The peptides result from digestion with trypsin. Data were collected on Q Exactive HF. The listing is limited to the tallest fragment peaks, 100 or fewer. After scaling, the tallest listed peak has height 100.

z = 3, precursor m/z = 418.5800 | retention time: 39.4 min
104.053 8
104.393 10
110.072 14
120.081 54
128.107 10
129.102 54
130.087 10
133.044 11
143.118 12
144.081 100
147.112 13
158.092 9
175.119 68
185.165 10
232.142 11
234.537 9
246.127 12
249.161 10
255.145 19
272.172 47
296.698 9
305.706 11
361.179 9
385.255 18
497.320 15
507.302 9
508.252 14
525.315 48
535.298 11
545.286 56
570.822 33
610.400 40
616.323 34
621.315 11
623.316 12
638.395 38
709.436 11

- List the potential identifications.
  LARPSLAC[+57.0215]LPR
Match probability: 99%

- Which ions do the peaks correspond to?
  133.044 [imm C(cam)]; 158.092 [y1-NH3]; 175.119 [y1]; 255.145 [y2-NH3]; 272.172 [y2]; 385.255 [y3]; 497.320 [a5]; 507.302 [b5-H2O]; 525.315 [b5]; 535.298 [y9(2+)]; 545.286 [y4]; 570.822 [y10(2+)]; 610.400 [a6]; 616.323 [y5]; 638.395 [b6]; 709.436 [b7]

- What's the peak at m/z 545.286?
  For m/z 545.286, the assignment is y4: the last 4 residues (CLPR), charge 1+.